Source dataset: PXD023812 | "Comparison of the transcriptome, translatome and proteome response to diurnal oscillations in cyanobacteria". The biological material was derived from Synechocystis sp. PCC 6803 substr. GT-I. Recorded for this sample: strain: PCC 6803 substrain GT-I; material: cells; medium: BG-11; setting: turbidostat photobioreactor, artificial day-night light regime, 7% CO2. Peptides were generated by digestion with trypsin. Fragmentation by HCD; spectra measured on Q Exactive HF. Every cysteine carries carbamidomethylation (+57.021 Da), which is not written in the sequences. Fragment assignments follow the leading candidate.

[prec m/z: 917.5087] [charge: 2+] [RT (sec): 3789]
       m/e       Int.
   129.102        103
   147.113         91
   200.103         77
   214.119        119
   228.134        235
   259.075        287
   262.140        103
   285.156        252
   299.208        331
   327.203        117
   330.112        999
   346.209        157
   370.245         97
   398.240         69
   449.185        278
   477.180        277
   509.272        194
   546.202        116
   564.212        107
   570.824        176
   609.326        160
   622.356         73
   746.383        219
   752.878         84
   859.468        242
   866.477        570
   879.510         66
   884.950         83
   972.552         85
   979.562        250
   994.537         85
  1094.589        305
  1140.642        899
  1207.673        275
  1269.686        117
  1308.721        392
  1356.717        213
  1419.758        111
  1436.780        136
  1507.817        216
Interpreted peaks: {"147.113": "y1 +K", "346.209": "y4 +GAA", "509.272": "y5 +Y", "622.356": "y6 +L", "866.477": "y8 +PF", "979.562": "y9 +L", "1094.589": "y10 +D", "1207.673": "y11 +L", "1308.721": "y12 +T", "1436.780": "y13 +Q", "1507.817": "y14 +A", "228.134": "b3 +IGG", "327.203": "b4 +V", "398.240": "b5 +A", "129.102": "y1-H2O", "1419.758": "y13-NH3", "299.208": "a4", "370.245": "a5", "200.103": "internal-GAA", "214.119": "internal-GGV", "285.156": "internal-GGVA"}
Peptide candidates:
* IGGVAQTLDLPFLYGAAK	99%
Mods: none | Chemical formula: C86H136N20O24 | Error: -0.4 ppm | Matched intensity: 48% | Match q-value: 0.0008 | Protein: Slr0362 protein (slr0362, Q55579) | Protein positions: 88-105 | Species: Synechocystis sp. | Residues the ladder does not order: I1-G3, P11-F12, G15-A17